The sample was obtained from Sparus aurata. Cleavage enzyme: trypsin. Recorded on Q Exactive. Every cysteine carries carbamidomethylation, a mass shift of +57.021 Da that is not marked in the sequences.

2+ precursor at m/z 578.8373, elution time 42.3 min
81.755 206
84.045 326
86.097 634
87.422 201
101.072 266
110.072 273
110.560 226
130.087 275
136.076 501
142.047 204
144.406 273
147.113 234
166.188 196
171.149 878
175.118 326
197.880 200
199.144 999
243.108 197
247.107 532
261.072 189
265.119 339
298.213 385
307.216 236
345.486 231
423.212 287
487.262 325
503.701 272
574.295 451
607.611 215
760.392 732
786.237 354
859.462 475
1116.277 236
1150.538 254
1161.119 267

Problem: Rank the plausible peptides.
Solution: VVVVSVSPQSR
Certainty: confident
Other contenders: none

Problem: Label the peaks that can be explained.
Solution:
  84.045 imm. Q-NH3
  101.072 imm. Q
  171.149 a2
  175.118 y1
  199.144 b2
  298.213 b3
  487.262 y4
  574.295 y5
  760.392 y7
  859.462 y8